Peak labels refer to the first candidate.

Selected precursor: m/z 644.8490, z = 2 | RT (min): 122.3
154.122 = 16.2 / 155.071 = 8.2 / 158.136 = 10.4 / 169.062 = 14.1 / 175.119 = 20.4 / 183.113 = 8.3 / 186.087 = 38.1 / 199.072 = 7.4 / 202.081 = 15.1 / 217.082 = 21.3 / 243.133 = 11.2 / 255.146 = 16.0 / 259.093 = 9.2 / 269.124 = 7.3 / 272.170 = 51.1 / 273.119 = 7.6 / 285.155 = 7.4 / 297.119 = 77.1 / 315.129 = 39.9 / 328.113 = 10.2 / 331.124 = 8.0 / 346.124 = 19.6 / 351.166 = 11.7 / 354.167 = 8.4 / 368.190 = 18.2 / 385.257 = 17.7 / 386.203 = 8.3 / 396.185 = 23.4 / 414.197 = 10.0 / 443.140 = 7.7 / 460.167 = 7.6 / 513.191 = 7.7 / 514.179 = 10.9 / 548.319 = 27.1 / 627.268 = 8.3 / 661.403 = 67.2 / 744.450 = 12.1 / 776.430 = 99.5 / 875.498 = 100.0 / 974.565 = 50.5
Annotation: b2-H2O at 169.062; y1 at 175.119; int GQ at 186.087; y2-NH3 at 255.146; y2 at 272.170; int GQV at 285.155; b3-H2O at 297.119; b3 at 315.129; y3 at 385.257; a4 at 386.203; b4-H2O at 396.185; b4 at 414.197; y4 at 548.319; y5 at 661.403; y6 at 776.430; y7 at 875.498; y8 at 974.565
Likeliest peptide: EGQVVDLYIPR [99%]
Chemical formula: C58H93N15O18
Monoisotopic mass: 1287.6823 Da
Source protein: 40S ribosomal protein S21 (CHLRE_03g203450v5, A8IXG3)
Residues: 5-15
Termini: one end was not made by the enzyme

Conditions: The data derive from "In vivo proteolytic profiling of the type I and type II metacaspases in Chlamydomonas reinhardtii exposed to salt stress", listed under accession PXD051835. Species: Chlamydomonas reinhardtii. Cell lysis, protein N-termini and lysines butyrylated with light (wild type) or heavy 13C4 (mutant) NHS-butyrate, 1:1 mixing, ArgC-like trypsin digestion, SCX N-terminal peptide enrichment, methionine oxidation; nanoLC C18, Q Exactive HF DDA top-8. The sample: material: cells; extract: N-terminal peptides enriched by strong cation exchange; mix: wild type (light label) and metacaspase mutant (heavy label). Digestion: trypsin. Tandem mass spectra were obtained on Q Exactive HF by means of HCD fragmentation.